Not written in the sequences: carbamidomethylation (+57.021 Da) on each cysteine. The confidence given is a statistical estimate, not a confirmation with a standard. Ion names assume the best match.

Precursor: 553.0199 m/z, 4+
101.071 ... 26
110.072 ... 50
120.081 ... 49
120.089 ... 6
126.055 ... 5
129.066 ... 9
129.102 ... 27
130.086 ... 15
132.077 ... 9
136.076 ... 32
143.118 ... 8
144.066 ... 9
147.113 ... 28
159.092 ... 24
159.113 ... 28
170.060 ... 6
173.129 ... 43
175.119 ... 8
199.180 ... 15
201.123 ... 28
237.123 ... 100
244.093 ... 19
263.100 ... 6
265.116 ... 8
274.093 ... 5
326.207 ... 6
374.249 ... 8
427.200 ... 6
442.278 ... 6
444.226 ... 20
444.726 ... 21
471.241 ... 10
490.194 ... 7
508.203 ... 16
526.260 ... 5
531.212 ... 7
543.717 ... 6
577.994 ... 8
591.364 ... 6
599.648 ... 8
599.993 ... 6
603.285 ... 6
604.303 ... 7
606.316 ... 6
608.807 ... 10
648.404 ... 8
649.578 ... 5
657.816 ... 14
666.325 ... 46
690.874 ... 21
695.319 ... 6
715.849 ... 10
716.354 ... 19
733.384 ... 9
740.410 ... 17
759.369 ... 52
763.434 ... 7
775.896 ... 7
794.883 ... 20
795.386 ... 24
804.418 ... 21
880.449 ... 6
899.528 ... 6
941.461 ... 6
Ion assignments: 147.113 y1; 374.249 y3; 733.384 y6; 804.418 y7; 471.241 y8(2+); 608.807 y10(2+); 666.325 y11(2+); 715.849 y12(2+); 759.369 y13(2+); 794.883 y14(2+); 265.116 b2; 508.203 b5; 129.102 y1-H2O; 130.086 y1-NH3; 716.354 y6-NH3; 526.260 y9-H2O(2+); 657.816 y11-NH3(2+); 490.194 b5-H2O; 603.285 b6-H2O; 237.123 a2; 129.066 GA internal; 244.093 GAD internal; 263.100 DF internal; 101.071 immonium Q; 110.072 immonium H; 120.081 immonium F; 136.076 immonium Y; 795.386 y14(2+) M+1
Top candidate: TYGADLASVDFQHATEEARK
Match probability: 99%
Theoretical neutral mass: 2208.0447 Da; Precursor error: +2.6 ppm; Intensity explained: 62%; Bond coverage: 12 of 19; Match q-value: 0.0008

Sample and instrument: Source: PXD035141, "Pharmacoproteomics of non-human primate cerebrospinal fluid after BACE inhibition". The sample analysed here came from Macaca mulatta. Peptides were generated by digestion with trypsin. Acquired on Q Exactive with HCD.